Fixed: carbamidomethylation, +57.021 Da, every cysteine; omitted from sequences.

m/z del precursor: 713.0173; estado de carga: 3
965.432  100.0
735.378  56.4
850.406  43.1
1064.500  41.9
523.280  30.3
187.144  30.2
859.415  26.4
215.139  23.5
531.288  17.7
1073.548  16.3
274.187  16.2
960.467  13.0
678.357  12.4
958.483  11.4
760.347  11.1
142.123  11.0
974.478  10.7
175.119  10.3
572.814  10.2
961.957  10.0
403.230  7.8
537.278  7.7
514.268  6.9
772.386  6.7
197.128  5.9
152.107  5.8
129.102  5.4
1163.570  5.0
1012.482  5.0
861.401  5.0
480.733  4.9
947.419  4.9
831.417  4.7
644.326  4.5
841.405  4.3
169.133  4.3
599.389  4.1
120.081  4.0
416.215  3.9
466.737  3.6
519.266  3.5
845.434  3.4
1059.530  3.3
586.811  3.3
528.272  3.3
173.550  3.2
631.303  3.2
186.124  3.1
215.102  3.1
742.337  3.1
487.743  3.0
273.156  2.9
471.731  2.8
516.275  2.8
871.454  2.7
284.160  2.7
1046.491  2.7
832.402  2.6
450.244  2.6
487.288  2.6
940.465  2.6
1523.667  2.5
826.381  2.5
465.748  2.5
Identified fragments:
y1 +R: 175.119
y2 +V: 274.187
y3 +E: 403.230
y4 +Q: 531.288
y5 +F: 678.357
y6 +G: 735.378
y7 +D: 850.406
y8 +D: 965.432
y9 +V: 1064.500
y10 +V: 1163.570
y17++: 961.957
y18++ +T: 1012.482
b2 +LT: 215.139
b5 +SGK: 487.288
b8 +KDD: 845.434
b9 +E: 974.478
b9++: 487.743
b10 +V: 1073.548
b10++: 537.278
b11++ +V: 586.811
b12++ +D: 644.326
y7-H2O: 832.402
y8-H2O: 947.419
y9-H2O: 1046.491
b2-H2O: 197.128
b3-H2O: 284.160
b10-H2O++: 528.272
a2: 187.144
internal GK: 186.124
internal VD: 215.102
internal SGK: 273.156
F immonium: 120.081
Suggested sequence: LTSGKKDDEVVDDGFQEVR - firm
Theoretical neutral mass: 2136.0335 Da
Error: -1.6 ppm
Matched intensity: 69%
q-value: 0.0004
Stretches of unproven order: S3-K5, K6-D8

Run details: The protease here was trypsin. Instrument: Orbitrap Fusion.